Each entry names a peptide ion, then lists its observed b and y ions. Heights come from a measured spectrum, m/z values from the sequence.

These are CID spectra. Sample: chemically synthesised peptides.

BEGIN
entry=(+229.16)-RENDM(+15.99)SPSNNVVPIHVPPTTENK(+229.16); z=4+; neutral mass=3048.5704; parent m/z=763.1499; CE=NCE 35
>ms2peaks
372.696 | 30 [b4(2+)]
376.276 | 30 [y1]
459.758 | 50 [y6(2+)]
490.319 | 50 [y2]
508.285 | 999 [y7(2+)]
557.819 | 40 [y8(2+)]
619.361 | 30 [y3]
626.348 | 20 [y9(2+)]
638.793 | 10 [b9(2+)]
645.990 | 390 [b15(3+)]
659.032 | 10 [y16(3+)]
679.012 | 370 [b16(3+)]
682.890 | 20 [y10(2+)]
695.815 | 40 [b10(2+)]
711.363 | 40 [b17(3+)]
720.409 | 60 [y4]
731.417 | 90 [y11(2+)]
744.384 | 60 [b4]
745.349 | 70 [b11(2+)]
777.397 | 10 [b19(3+)]
780.951 | 10 [y12(2+)]
794.883 | 200 [b12(2+)]
811.079 | 10 [b20(3+)]
821.457 | 30 [y5]
843.409 | 30 [b13(2+)]
854.094 | 20 [b21(3+)]
891.419 | 30 [b5]
892.108 | 20 [b22(3+)]
899.951 | 90 [b14(2+)]
918.509 | 50 [y6]
968.481 | 320 [b15(2+)]
988.044 | 10 [y16(2+)]
1015.562 | 330 [y7]
1018.015 | 779 [b16(2+)]
1066.541 | 30 [b17(2+)]
1114.631 | 20 [y8]
1153.604 | 20 [y19(2+)]
1588.759 | 20 [b12]
END

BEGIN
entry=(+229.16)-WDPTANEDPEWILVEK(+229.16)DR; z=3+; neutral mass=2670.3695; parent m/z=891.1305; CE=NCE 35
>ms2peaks
388.727 | 10 [y4(2+)]
416.250 | 30 [b1]
531.276 | 320 [b2]
628.329 | 50 [b3]
644.385 | 80 [y8(2+)]
647.404 | 20 [y3]
708.906 | 10 [y9(2+)]
729.377 | 20 [b4]
757.432 | 999 [y10(2+)]
776.446 | 40 [y4]
800.414 | 40 [b5]
814.946 | 40 [y11(2+)]
875.515 | 70 [y5]
879.467 | 30 [y12(2+)]
914.457 | 20 [b6]
936.489 | 10 [y13(2+)]
972.007 | 20 [y14(2+)]
988.599 | 40 [y6]
1043.500 | 40 [b7]
1071.057 | 509 [y16(2+)]
1101.683 | 30 [y7]
1128.571 | 50 [y17(2+)]
1158.526 | 410 [b8]
1191.623 | 20 [b16(2+)]
1249.136 | 250 [b17(2+)]
1287.762 | 10 [y8]
1384.622 | 40 [b10]
1513.858 | 60 [y10]
END

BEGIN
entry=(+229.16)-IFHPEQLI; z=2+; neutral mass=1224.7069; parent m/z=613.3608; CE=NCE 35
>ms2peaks
343.254 | 20 [b1]
373.245 | 20 [y3]
427.242 | 100 [b5(2+)]
490.323 | 50 [b2]
491.271 | 490 [b6(2+)]
547.813 | 999 [b7(2+)]
599.340 | 230 [y5]
627.382 | 330 [b3]
853.477 | 100 [b5]
883.467 | 10 [y7]
END

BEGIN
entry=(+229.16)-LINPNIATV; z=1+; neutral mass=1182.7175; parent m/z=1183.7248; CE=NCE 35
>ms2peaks
343.254 | 120 [b1]
456.338 | 420 [b2]
570.381 | 999 [b3]
614.351 | 110 [y6]
667.434 | 80 [b4]
728.394 | 50 [y7]
781.477 | 509 [b5]
841.478 | 120 [y8]
894.561 | 629 [b6]
965.598 | 460 [b7]
1066.646 | 270 [b8]
END

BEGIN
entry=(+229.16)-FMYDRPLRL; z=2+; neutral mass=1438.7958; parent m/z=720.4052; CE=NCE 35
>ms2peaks
377.239 | 30 [b1]
385.238 | 20 [y6(2+)]
471.739 | 10 [b5(2+)]
498.340 | 70 [y4]
508.279 | 30 [b2]
576.807 | 20 [b7(2+)]
654.441 | 999 [y5]
671.342 | 30 [b3]
786.369 | 729 [b4]
942.471 | 60 [b5]
1063.572 | 10 [y8]
1152.607 | 20 [b7]
END

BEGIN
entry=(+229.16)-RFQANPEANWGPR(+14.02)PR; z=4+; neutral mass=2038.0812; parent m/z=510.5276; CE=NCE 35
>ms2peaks
175.119 | 60 [y1]
193.639 | 20 [b1(2+)]
199.459 | 20 [y5(3+)]
261.486 | 40 [y6(3+)]
267.173 | 20 [b2(2+)]
270.174 | 60 [y4(2+)]
272.172 | 110 [y2]
298.685 | 50 [y5(2+)]
299.500 | 20 [y7(3+)]
323.179 | 80 [y8(3+)]
331.203 | 50 [b3(2+)]
366.721 | 50 [b4(2+)]
386.271 | 20 [b1]
391.725 | 110 [y6(2+)]
398.544 | 250 [y10(3+)]
423.743 | 619 [b5(2+)]
436.558 | 50 [y11(3+)]
442.288 | 20 [y3]
448.746 | 70 [y7(2+)]
460.237 | 80 [y12(3+)]
472.269 | 120 [b6(2+)]
484.265 | 629 [y8(2+)]
533.340 | 80 [b2]
536.790 | 669 [b7(2+)]
539.341 | 130 [y4]
548.786 | 200 [y9(2+)]
551.946 | 20 [y14(3+)]
572.309 | 430 [b8(2+)]
589.980 | 110 [b13(3+)]
596.363 | 120 [y5]
597.312 | 649 [y10(2+)]
622.330 | 230 [b14(3+)]
629.331 | 999 [b9(2+)]
654.334 | 180 [y11(2+)]
661.398 | 60 [b3]
689.852 | 120 [y12(2+)]
722.370 | 70 [b10(2+)]
732.435 | 40 [b4]
750.881 | 130 [b11(2+)]
753.882 | 20 [y13(2+)]
782.442 | 10 [y6]
799.407 | 20 [b12(2+)]
827.416 | 50 [y14(2+)]
846.478 | 60 [b5]
896.485 | 10 [y7]
END

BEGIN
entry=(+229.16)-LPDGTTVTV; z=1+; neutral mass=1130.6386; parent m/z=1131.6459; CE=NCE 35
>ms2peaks
343.254 | 150 [b1]
419.250 | 10 [y4]
440.307 | 10 [b2]
555.334 | 999 [b3]
612.355 | 60 [b4]
713.403 | 210 [b5]
789.399 | 719 [y8]
814.451 | 480 [b6]
913.519 | 879 [b7]
1014.567 | 529 [b8]
END

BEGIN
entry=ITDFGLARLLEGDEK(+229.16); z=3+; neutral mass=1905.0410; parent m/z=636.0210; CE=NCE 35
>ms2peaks
215.139 | 70 [b2]
310.676 | 23 [y3(2+)]
330.166 | 70 [b3]
339.187 | 46 [y4(2+)]
376.276 | 813 [y1]
403.708 | 70 [y5(2+)]
437.743 | 46 [b8(2+)]
460.250 | 139 [y6(2+)]
477.234 | 116 [b4]
494.285 | 186 [b9(2+)]
505.318 | 325 [y2]
516.792 | 116 [y7(2+)]
534.256 | 93 [b5]
550.827 | 511 [b10(2+)]
594.843 | 302 [y8(2+)]
615.348 | 999 [b11(2+)]
620.345 | 627 [y3]
643.859 | 70 [b12(2+)]
647.340 | 70 [b6]
677.367 | 604 [y4]
686.904 | 302 [y10(2+)]
701.372 | 302 [b13(2+)]
715.414 | 488 [y11(2+)]
718.377 | 116 [b7]
765.894 | 256 [b14(2+)]
788.948 | 325 [y12(2+)]
806.409 | 372 [y5]
846.462 | 790 [y13(2+)]
874.478 | 209 [b8]
896.986 | 163 [y14(2+)]
919.493 | 46 [y6]
987.562 | 116 [b9]
1032.578 | 23 [y7]
1100.646 | 93 [b10]
1229.689 | 46 [b11]
1286.710 | 23 [b12]
END

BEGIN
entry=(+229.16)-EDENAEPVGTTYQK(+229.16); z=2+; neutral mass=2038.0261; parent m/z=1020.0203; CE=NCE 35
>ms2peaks
359.213 | 40 [b1]
376.276 | 80 [y1]
474.240 | 250 [b2]
504.334 | 70 [y2]
603.282 | 110 [b3]
667.398 | 90 [y3]
717.325 | 190 [b4]
768.445 | 110 [y4]
788.362 | 270 [b5]
869.493 | 70 [y5]
917.405 | 919 [b6]
926.514 | 330 [y6]
1025.583 | 20 [y7]
1113.526 | 170 [b8]
1122.636 | 999 [y8]
1170.548 | 40 [b9]
1251.678 | 110 [y9]
1271.595 | 40 [b10]
1322.715 | 80 [y10]
1372.643 | 20 [b11]
1436.758 | 90 [y11]
1535.706 | 30 [b12]
1565.801 | 100 [y12]
1663.765 | 50 [b13]
1680.828 | 30 [y13]
END

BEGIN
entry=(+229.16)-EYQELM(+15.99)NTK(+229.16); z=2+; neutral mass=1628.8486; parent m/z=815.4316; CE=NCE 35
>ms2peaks
359.213 | 490 [b1]
376.276 | 420 [y1]
477.323 | 330 [y2]
522.276 | 420 [b2]
591.366 | 450 [y3]
636.329 | 10 [y8(2+)]
650.335 | 490 [b3]
738.402 | 360 [y4]
779.377 | 999 [b4]
851.486 | 440 [y5]
892.461 | 729 [b5]
980.528 | 330 [y6]
1039.497 | 250 [b6]
1108.587 | 270 [y7]
1153.540 | 180 [b7]
1254.587 | 220 [b8]
1271.650 | 420 [y8]
END